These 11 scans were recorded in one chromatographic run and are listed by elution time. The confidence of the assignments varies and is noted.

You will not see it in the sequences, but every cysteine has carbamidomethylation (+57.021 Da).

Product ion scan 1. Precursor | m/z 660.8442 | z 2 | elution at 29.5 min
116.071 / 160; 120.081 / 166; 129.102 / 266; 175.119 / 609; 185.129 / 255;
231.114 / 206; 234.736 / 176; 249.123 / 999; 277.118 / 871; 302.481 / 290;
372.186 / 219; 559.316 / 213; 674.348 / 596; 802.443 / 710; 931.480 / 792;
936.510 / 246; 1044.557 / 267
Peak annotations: y1 +R (175.119), y5 (559.316), y6 +D (674.348), y7 +K (802.443), y8 +E (931.480), y9 +I (1044.557), b2 +EF (277.118), b3-H2O (372.186), a2 (249.123), internal AL (185.129), immonium F (120.081)
Sequences that fit:
1. EFIEKDAALER, 0.99
Modified residues: none
Mass error: +1.3 ppm
Cleavages seen: 6 of 10
Neutral mass: 1319.674 Da

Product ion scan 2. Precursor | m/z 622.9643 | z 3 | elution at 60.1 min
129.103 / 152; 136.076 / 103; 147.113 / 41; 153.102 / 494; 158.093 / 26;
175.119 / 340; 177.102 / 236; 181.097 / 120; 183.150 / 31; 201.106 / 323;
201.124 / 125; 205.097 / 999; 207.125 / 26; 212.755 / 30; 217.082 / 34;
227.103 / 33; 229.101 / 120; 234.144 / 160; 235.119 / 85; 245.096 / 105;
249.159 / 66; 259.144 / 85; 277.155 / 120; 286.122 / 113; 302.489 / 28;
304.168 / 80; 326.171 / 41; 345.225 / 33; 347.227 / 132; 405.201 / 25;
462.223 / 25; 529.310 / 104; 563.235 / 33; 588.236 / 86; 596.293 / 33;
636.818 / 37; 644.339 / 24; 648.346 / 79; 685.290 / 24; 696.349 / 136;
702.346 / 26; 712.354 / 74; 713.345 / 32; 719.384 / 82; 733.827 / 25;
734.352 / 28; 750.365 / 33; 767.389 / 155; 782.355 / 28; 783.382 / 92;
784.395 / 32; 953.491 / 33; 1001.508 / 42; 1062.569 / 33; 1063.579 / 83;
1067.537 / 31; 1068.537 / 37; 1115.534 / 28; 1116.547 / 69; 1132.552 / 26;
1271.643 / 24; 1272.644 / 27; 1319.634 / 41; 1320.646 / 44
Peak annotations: y1 +R (175.119), y3 +AV (345.225), y6 +GYM (696.349), y7 +A (767.389), y9 +PH (1001.508), y11 +GG (1115.534), y13 +GF (1319.634), b2 +FG (205.097), b3 +V (304.168), y1-NH3 (158.093), y7-NH3 (750.365), a2 (177.102), immonium Y (136.076), y13 M+1 (1320.646)
Sequences that fit:
1. FGVPM(ox)GFGGPHAGYMAVR, 0.99
Modified residues: oxidation on M5
Mass error: +0.3 ppm
Cleavages seen: 9 of 17
Neutral mass: 1865.871 Da

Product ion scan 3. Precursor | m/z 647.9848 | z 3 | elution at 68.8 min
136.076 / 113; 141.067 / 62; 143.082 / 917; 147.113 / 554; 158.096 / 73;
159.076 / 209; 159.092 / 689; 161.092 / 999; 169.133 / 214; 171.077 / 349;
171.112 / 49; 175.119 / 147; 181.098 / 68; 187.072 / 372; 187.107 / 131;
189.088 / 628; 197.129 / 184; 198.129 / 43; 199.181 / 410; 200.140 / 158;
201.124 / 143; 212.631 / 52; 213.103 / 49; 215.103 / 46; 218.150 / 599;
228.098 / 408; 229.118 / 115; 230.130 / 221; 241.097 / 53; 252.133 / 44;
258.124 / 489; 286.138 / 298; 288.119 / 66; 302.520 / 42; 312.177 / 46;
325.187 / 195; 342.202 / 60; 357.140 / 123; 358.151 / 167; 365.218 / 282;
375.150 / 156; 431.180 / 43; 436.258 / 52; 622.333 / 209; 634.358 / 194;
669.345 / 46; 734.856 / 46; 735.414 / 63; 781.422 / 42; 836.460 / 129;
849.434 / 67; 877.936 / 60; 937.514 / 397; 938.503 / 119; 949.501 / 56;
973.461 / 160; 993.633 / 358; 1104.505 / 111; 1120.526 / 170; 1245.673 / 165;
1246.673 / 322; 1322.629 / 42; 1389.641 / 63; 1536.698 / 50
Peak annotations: y1 +K (147.113), y2 +A (218.150), y3 +F (365.218), y4 +A (436.258), y6 +PT (634.358), y7 +F (781.422), y12 2+ (669.345), y13 2+ +M (734.856), b2 +ST (189.088), b4 +GE (375.150), y2-H2O (200.140), y2-NH3 (201.124), b2-H2O (171.077), b3-H2O (228.098), b4-H2O (357.140), a2 (161.092), internal GEV (286.138), internal TGE (288.119)
Sequences that fit:
1. STGEVMGIDRDFPTAFAK, 0.50
2. STGEVMGLDRDFPTAFAK, 0.50
The sequence fits with Ile and with Leu.
Neutral mass: 1940.933 Da

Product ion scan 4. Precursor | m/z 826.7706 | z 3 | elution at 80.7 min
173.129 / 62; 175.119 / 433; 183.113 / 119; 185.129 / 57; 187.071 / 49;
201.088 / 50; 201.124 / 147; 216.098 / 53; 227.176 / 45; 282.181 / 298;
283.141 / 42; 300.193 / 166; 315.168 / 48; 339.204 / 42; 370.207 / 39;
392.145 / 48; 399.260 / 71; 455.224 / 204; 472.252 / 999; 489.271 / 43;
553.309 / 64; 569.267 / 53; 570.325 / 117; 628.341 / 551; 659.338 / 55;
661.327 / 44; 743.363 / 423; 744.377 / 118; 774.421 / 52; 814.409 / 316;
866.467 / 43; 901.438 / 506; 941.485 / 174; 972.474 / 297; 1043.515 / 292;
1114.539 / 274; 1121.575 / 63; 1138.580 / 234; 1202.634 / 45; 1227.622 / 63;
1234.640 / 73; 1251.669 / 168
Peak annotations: y1 +R (175.119), y4 +PAE (472.252), y6 +GV (628.341), y7 +D (743.363), y8 +A (814.409), y9 +S (901.438), y10 +A (972.474), y11 +A (1043.515), y12 +A (1114.539), y13 +I (1227.622), b2 +VT (201.124), b3 +V (300.193), b4 +V (399.260), b6 +GN (570.325), b12 (1138.580), b13 +L (1251.669), y4-NH3 (455.224), b2-H2O (183.113), b3-H2O (282.181), b13-NH3 (1234.640), a2 (173.129), internal AL (185.129), internal AD (187.071), internal AE (201.088), internal NT (216.098), internal LI (227.176), internal NPA (283.141), internal VVGN (370.207), internal PANTNA (569.267)
Sequences that fit:
1. VTVVGNPANTNALIAAASADGVPAER, 0.99
Modified residues: none
Mass error: +1.0 ppm
Cleavages seen: 15 of 25
Neutral mass: 2477.290 Da

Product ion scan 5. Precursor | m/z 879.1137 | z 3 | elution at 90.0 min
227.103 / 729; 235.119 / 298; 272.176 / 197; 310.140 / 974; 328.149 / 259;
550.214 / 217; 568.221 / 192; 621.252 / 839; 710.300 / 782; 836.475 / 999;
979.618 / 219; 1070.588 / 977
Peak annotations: y8 (836.475), y10 +PH (1070.588), b5 (568.221), b7 +AA (710.300), b5-H2O (550.214), b6-H2O (621.252), a3 (310.140), internal EP (227.103), internal PH (235.119), internal PET (328.149)
Sequences that fit:
1. (pyro)-QEPETAALWSLGLGEPHPVSAIHGR, 0.60
Neutral mass: 2634.319 Da

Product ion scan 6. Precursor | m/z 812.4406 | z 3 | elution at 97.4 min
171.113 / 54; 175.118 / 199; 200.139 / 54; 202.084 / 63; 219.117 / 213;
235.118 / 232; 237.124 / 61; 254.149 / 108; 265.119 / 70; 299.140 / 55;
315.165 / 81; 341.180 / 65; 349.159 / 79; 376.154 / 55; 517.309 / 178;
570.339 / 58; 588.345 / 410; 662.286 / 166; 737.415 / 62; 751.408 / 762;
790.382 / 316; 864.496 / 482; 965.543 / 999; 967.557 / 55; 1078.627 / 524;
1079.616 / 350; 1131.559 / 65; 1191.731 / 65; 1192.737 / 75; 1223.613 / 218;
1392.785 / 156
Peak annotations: y1 +R (175.118), y5 (517.309), y6 +A (588.345), y7 +Y (751.408), y8 +I (864.496), y9 +T (965.543), y10 +L (1078.627), y13 +SNL (1392.785), b5 (662.286), b6 +K (790.382), y6-H2O (570.339), y14-H2O 2+ (737.415), internal SN (202.084), internal PGV (254.149), internal SNL (315.165), internal PGVS (341.180)
Sequences that fit:
1. FDRENKPGVSNLLTIYAALTGR, 0.99
Modified residues: none
Mass error: +1.3 ppm
Cleavages seen: 10 of 21
Neutral mass: 2434.300 Da

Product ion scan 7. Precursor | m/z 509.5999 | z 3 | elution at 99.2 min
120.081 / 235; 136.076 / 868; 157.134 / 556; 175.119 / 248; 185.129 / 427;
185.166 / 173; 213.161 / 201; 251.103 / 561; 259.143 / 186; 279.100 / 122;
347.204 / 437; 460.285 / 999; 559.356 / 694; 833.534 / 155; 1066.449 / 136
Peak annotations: y1 +R (175.119), y3 +AT (347.204), y4 +L (460.285), y5 +V (559.356), b2 +DY (279.100), y2-NH3 (259.143), a2 (251.103), internal LA-CO (157.134), internal LA (185.129), internal LV-CO (185.166), internal LV (213.161), immonium Y (136.076)
Sequences that fit:
1. DYQVADYLVLATR, 0.90
Modified residues: none
Mass error: +0.1 ppm
Cleavages seen: 5 of 12
Neutral mass: 1525.778 Da

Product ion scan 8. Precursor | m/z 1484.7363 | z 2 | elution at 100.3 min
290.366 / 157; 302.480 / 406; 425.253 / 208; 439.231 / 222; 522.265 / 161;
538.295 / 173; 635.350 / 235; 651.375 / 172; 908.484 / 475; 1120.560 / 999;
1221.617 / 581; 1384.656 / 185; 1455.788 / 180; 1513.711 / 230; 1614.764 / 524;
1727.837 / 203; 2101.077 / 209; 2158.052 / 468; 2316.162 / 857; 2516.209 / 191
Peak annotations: y3 +YTR (439.231), y4 +V (538.295), y5 +I (651.375), y7 +QE (908.484), y9 +PD (1120.560), y10 +T (1221.617), y11 +Y (1384.656), y12 +E (1513.711), y13 +T (1614.764), y14 +L (1727.837), y18 (2158.052), y22 (2516.209), b8-H2O (635.350)
Sequences that fit:
1. AGGPGITVGTGPFELTEYTPDQEIVYTR, 0.90
Modified residues: none
Mass error: +2.6 ppm
Cleavages seen: 12 of 27
Neutral mass: 2967.458 Da

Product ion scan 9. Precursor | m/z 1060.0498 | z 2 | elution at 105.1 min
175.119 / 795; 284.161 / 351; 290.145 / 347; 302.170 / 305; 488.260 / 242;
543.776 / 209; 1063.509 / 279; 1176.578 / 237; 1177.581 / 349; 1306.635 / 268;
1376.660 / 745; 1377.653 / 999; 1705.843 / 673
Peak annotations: y1 +R (175.119), y2 +D (290.145), y10 (1063.509), y11 +L (1176.578), y13 +AE (1376.660), b3 +STL (302.170), b3-H2O (284.161), y13 M+1 (1377.653)
Sequences that fit:
1. STLITNIAELTTNVATADDR, 0.90
Modified residues: none
Mass error: +2.2 ppm
Cleavages seen: 6 of 19
Neutral mass: 2118.085 Da

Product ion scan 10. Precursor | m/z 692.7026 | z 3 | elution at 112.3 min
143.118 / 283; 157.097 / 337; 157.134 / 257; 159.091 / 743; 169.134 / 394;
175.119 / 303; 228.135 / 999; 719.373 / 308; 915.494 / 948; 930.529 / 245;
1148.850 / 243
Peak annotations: y6 (719.373), y8 +PV (915.494), b2 +GV (157.097), b3 +A (228.135), immonium W (159.091)
Sequences that fit:
1. GVAVQINAFNFPVWGSLEK, 0.60
Neutral mass: 2075.086 Da

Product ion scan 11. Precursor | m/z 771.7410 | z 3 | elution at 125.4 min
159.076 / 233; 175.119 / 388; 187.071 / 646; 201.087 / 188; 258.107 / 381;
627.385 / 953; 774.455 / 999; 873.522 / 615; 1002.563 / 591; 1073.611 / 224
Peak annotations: y1 +R (175.119), y5 (627.385), y6 +F (774.455), y7 +V (873.522), y8 +E (1002.563), y9 +A (1073.611), b2 +DA (187.071), a2 (159.076), internal EA (201.087), internal AGE (258.107)
Sequences that fit:
1. DAGEALSVGVVGNAAEVFPELLR, 0.90
Modified residues: none
Mass error: -0.0 ppm
Cleavages seen: 7 of 22
Neutral mass: 2312.201 Da

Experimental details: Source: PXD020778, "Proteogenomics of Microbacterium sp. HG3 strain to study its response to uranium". The sample under study is from Microbacterium sp. Recorded for this sample: strain: HG3. For digestion, trypsin was used. Source instrument: Q Exactive HF.